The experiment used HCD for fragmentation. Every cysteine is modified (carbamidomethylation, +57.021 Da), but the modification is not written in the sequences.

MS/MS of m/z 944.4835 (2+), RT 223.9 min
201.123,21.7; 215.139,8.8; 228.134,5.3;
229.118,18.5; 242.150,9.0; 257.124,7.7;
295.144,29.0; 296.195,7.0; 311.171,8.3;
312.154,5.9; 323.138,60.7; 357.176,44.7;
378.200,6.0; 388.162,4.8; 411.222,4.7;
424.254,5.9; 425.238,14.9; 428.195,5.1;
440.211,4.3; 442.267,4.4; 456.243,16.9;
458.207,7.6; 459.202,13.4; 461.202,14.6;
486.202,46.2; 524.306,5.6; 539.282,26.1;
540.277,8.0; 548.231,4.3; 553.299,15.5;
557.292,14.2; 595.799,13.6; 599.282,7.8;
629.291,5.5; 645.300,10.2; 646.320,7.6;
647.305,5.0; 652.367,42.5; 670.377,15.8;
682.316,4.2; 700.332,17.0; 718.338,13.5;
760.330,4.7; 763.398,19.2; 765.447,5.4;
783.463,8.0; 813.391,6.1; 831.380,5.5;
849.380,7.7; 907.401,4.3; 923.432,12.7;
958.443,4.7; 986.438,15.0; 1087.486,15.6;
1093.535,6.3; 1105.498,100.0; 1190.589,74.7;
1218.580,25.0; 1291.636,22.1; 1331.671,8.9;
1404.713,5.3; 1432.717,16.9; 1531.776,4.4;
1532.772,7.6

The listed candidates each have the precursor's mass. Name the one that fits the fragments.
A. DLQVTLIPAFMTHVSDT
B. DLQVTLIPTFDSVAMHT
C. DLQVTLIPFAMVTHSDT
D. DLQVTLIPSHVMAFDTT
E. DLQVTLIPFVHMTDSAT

It's B: DLQVTLIPTFDSVAMHT. Compare the matched b and y ions: 11 for A, 17 for B, 11 for C, 12 for D and 11 for E.

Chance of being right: 0.99
Interpreted peaks:
| m/z | ion |
|---|---|
| 201.123 | a2 |
| 215.139 | TL internal |
| 228.134 | QV internal |
| 229.118 | b2 |
| 242.150 | LQ internal |
| 257.124 | y2 |
| 357.176 | b3 |
| 388.162 | y3 |
| 442.267 | LQVT internal |
| 456.243 | b4 |
| 459.202 | y4 |
| 461.202 | PTFD internal |
| 539.282 | b5-H2O |
| 548.231 | PTFDS internal |
| 557.292 | b5 |
| 645.300 | y6 |
| 647.305 | PTFDSV internal |
| 652.367 | b6-H2O |
| 670.377 | b6 |
| 760.330 | y7 |
| 765.447 | b7-H2O |
| 783.463 | b7 |
| 907.401 | y8 |
| 1087.486 | y10-H2O |
| 1105.498 | y10 |
| 1218.580 | y11 |
| 1331.671 | y12 |
| 1432.717 | y13 |
| 1531.776 | y14 |
| 1532.772 | y14 isotope |